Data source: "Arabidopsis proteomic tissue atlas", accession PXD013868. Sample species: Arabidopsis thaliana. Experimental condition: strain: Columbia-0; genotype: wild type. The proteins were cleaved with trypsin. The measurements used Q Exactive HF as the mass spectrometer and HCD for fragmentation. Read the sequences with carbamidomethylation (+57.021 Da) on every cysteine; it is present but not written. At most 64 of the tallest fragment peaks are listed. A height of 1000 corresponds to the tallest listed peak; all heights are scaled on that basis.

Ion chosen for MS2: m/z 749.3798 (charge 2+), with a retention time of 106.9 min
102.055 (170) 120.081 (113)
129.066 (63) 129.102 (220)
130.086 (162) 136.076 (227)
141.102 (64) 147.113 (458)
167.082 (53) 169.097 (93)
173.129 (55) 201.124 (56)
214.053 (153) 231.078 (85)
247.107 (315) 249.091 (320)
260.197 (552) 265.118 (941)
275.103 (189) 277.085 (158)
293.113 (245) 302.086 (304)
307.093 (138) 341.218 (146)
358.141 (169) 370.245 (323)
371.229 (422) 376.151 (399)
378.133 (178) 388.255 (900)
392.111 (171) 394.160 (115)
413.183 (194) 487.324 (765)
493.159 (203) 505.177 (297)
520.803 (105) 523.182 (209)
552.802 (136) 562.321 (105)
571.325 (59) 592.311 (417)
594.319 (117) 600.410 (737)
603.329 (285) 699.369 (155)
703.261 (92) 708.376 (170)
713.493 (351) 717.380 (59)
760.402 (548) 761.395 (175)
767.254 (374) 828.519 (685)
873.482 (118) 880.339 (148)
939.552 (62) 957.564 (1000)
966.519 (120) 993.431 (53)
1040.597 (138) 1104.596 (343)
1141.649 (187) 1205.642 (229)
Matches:
  EYTM(ox)EDILVQLK (0.99)
Formula: C66H108N14O23S; Calculated monoisotopic mass: 1496.7432 Da; Precursor error: +1.2 ppm; Cleavages seen: 10 of 11; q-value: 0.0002
Fragment annotation:
  102.055 a1
  129.102 y1-18
  130.086 y1-17
  136.076 Y immonium
  147.113 y1
  231.078 internal TM(ox)-18
  249.091 internal TM(ox)
  260.197 y2
  265.118 a2
  275.103 b2-18
  277.085 internal M(ox)E
  293.113 b2
  341.218 internal LVQ
  370.245 y3-18
  371.229 y3-17
  376.151 b3-18
  378.133 internal TM(ox)E
  388.255 y3
  392.111 internal M(ox)ED
  394.160 b3
  487.324 y4
  493.159 internal TM(ox)ED
  520.803 y9-64^2
  523.182 b4-18
  552.802 y9^2
  571.325 y10-64^2
  594.319 y10-18^2
  600.410 y5
  603.329 y10^2
  713.493 y6
  717.380 prec-64^2
  767.254 b6-18
  828.519 y7
  880.339 b7-18
  939.552 y8-18
  957.564 y8
  993.431 b8-18
  1040.597 y9-64
  1104.596 y9
  1141.649 y10-64
  1205.642 y10